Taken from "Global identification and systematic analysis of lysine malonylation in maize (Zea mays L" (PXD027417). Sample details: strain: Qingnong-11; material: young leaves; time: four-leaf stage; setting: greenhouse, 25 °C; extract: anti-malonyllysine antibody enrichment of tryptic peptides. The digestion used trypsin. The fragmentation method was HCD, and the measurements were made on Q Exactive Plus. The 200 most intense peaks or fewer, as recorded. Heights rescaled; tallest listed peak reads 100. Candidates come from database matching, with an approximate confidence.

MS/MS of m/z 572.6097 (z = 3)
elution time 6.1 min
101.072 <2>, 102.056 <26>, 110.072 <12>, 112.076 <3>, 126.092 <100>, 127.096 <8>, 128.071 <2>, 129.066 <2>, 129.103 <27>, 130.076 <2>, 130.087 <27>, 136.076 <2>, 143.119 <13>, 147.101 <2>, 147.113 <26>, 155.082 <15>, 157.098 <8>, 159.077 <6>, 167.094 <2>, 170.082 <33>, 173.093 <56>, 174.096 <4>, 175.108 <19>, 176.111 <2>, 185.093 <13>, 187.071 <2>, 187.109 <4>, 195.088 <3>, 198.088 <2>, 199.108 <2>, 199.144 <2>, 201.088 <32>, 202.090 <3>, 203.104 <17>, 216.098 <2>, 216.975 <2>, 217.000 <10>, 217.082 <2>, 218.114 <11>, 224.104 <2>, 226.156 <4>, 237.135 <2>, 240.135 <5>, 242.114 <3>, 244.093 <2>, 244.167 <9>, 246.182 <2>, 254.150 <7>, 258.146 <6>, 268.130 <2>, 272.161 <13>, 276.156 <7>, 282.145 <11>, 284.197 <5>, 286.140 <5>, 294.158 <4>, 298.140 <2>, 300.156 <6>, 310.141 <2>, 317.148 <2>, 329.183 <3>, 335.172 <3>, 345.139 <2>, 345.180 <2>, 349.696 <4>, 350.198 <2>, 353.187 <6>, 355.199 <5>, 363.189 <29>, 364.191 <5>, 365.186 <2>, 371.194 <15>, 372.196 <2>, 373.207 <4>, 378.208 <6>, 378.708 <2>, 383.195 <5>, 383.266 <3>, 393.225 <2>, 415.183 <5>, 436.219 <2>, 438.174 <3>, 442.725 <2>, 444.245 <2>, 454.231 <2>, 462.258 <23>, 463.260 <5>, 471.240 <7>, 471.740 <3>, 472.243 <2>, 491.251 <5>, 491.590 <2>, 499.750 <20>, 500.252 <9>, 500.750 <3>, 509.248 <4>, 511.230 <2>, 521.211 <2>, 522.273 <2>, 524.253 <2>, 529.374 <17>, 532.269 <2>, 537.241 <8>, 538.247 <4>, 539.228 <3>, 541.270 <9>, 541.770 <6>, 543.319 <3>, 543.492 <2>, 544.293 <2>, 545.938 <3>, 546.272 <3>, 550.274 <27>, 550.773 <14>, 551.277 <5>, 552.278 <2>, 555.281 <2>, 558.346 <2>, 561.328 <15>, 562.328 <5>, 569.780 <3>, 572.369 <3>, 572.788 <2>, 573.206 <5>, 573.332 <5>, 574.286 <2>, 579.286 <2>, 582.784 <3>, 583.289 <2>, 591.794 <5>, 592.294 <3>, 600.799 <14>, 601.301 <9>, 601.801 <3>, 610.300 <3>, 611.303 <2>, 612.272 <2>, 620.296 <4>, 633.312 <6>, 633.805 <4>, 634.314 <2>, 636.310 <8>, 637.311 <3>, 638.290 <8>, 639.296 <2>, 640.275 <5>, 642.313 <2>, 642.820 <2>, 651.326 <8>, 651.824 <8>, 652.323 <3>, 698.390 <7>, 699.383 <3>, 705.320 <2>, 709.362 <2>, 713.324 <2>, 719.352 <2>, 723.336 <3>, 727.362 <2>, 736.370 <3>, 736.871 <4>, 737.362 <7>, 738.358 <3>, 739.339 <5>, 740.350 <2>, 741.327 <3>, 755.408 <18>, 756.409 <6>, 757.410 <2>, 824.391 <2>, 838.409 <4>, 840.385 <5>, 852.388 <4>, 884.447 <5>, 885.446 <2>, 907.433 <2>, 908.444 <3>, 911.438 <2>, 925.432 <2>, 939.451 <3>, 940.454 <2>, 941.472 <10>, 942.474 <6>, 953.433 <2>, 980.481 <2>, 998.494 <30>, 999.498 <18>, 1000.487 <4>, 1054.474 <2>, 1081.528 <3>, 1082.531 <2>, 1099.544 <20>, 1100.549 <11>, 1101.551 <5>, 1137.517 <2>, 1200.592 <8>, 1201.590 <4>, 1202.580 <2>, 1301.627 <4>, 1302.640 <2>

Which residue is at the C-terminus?
K, lysine.

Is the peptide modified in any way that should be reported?
Yes, modified as follows: malonylation on K3.

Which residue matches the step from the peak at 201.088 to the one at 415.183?
A residue mass of 214.095, that of lysine (K) with malonylation, matches the observed gap of 214.095.

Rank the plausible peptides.
AEK(mal)TTTGGEGHVVSEK (confidence 99%)

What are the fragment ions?
| m/z | ion |
|---|---|
| 147.113 | y1 |
| 276.156 | y2 |
| 363.189 | y3 |
| 462.258 | y4 |
| 561.328 | y5 |
| 698.390 | y6 |
| 349.696 | y6^2 |
| 755.408 | y7 |
| 378.208 | y7^2 |
| 884.447 | y8 |
| 442.725 | y8^2 |
| 941.472 | y9 |
| 471.240 | y9^2 |
| 998.494 | y10 |
| 499.750 | y10^2 |
| 1099.544 | y11 |
| 550.274 | y11^2 |
| 1200.592 | y12 |
| 600.799 | y12^2 |
| 1301.627 | y13 |
| 651.326 | y13^2 |
| 201.088 | b2 |
| 415.183 | b3 |
| 129.103 | y1-H2O |
| 130.087 | y1-NH3 |
| 258.146 | y2-H2O |
| 345.180 | y3-H2O |
| 444.245 | y4-H2O |
| 543.319 | y5-H2O |
| 272.161 | y5-H2O^2 |
| 980.481 | y10-H2O |
| 1081.528 | y11-H2O |
| 541.270 | y11-H2O^2 |
| 591.794 | y12-H2O^2 |
| 642.313 | y13-H2O^2 |
| 173.093 | a2 |
| 159.077 | int(TG) |
| 167.094 | int(GH-CO) |
| 175.108 | int(TT-CO) |
| 185.093 | int(TT-H2O) |
| 187.071 | int(GE) |
| 187.109 | int(VS) |
| 195.088 | int(GH) |
| 198.088 | int(TGG-H2O) |
| 199.144 | int(VV) |
| 203.104 | int(TT) |
| 216.098 | int(TGG) |
| 217.082 | int(SE) |
| 237.135 | int(HV) |
| 244.093 | int(GGE) |
| 294.158 | int(GHV) |
| 317.148 | int(TTGG) |
| 345.139 | int(TGGE) |
| 393.225 | int(GHVV) |
| 102.056 | imm. E |
| 110.072 | imm. H |
| 174.096 | a2 M+1 |
| 176.111 | int(TT-CO) M+1 |
| 202.090 | b2 M+1 |
| 350.198 | y6^2 M+1 |
| 364.191 | y3 M+1 |
| 378.708 | y7^2 M+1 |
| 463.260 | y4 M+1 |
| 471.740 | y9^2 M+1 |
| 472.243 | y9^2 M+2 |
| 500.252 | y10^2 M+1 |
| 500.750 | y10^2 M+2 |
| 541.770 | y11-H2O^2 M+1 |
| 550.773 | y11^2 M+1 |
| 551.277 | y11^2 M+2 |
| 562.328 | y5 M+1 |
| 592.294 | y12-H2O^2 M+1 |
| 601.301 | y12^2 M+1 |
| 601.801 | y12^2 M+2 |
| 642.820 | y13-H2O^2 M+1 |
| 651.824 | y13^2 M+1 |
| 652.323 | y13^2 M+2 |
| 699.383 | y6 M+1 |
| 756.409 | y7 M+1 |
| 757.410 | y7 M+2 |
| 885.446 | y8 M+1 |
| 942.474 | y9 M+1 |
| 999.498 | y10 M+1 |
| 1000.487 | y10 M+2 |
| 1082.531 | y11-H2O M+1 |
| 1100.549 | y11 M+1 |
| 1101.551 | y11 M+2 |
| 1201.590 | y12 M+1 |
| 1202.580 | y12 M+2 |
| 1302.640 | y13 M+1 |

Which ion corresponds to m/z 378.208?
At m/z 378.208 the ion is y7^2, which denotes the last 7 residues (GHVVSEK), charge 2+.